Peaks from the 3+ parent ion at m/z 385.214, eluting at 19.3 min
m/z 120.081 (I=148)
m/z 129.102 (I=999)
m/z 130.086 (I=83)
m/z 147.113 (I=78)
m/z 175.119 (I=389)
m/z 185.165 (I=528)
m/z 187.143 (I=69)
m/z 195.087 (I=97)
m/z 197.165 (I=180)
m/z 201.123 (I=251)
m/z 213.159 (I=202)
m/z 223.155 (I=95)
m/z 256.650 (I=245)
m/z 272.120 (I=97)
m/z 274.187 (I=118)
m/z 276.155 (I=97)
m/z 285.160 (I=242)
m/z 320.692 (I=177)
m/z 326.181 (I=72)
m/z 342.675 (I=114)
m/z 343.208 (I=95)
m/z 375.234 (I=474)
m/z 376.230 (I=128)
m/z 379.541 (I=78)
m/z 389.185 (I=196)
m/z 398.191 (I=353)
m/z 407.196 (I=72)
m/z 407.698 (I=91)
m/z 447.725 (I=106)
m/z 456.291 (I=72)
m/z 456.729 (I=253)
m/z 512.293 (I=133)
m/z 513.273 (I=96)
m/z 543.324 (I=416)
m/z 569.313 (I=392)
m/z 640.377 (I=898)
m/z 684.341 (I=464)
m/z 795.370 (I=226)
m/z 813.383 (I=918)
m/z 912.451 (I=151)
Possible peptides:
#1 KLVEDGHTVR - almost certain
Modifications: none | Monoisotopic mass: 1152.6251 Da | Intensity explained: 61% | Backbone bonds with an ion: 9 of 9 | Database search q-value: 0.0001 | Protein's organism: Marchantia polymorpha | Order taken from the database: none
Peak labels: 175.12 [y_1]; 185.17 [internal LV-CO]; 195.09 [internal GH]; 201.12 [internal TV]; 213.16 [internal LV]; 256.65 [y_4++]; 274.19 [y_2]; 276.16 [y_5-H2O++]; 285.16 [y_5++]; 342.68 [y_6++]; 375.23 [y_3]; 379.54 [precursor-NH3+++]; 398.19 [y_7-H2O++]; 407.20 [y_7++]; 447.73 [y_8-H2O++]; 456.73 [y_8++]; 512.29 [y_4]; 513.27 [y_9++]; 569.31 [y_5]; 684.34 [y_6]; 795.37 [y_7-H2O]; 813.38 [y_7]; 912.45 [y_8]

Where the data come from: The sample was obtained from Marchantia polymorpha. Proteins were proteolysed with trypsin. Recorded with HCD fragmentation (instrument: Orbitrap Exploris 480).